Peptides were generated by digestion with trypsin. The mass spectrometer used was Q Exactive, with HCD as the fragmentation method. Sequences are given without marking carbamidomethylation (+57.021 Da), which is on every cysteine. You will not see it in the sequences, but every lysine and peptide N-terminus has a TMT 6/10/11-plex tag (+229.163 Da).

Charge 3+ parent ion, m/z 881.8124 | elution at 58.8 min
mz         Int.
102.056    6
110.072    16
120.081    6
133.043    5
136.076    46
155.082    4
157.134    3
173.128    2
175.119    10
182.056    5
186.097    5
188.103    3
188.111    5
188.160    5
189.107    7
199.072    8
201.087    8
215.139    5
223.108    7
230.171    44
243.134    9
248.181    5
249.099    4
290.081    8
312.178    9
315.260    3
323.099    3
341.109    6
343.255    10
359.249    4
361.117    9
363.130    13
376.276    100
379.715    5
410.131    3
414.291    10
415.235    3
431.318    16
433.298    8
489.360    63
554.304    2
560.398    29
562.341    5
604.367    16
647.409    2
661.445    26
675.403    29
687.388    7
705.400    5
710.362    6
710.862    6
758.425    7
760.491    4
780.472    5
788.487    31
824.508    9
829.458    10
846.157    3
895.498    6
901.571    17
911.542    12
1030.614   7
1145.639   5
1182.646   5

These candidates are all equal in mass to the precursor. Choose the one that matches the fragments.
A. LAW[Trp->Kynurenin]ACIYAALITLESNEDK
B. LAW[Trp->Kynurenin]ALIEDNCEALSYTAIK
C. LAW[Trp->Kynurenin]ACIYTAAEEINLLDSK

B
Per candidate, the matched b and y ions number 5 for A, 14 for B and 5 for C.

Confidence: fairly confident
Identified fragments:
  102.056 imm. E
  133.043 imm. C(cam)
  136.076 imm. Y
  201.087 internal EA
  215.139 internal IE-CO
  230.171 tag ion
  243.134 internal IE
  290.081 internal CE
  315.260 a1
  343.255 b1
  359.249 y1-NH3
  361.117 internal CEA
  376.276 y1
  414.291 b2
  489.360 y2
  560.398 y3
  604.367 b3
  647.409 a4
  661.445 y4
  675.403 b4
  760.491 a5
  788.487 b5
  824.508 y5
  901.571 b6
  911.542 y6
  1030.614 b7
  1145.639 b8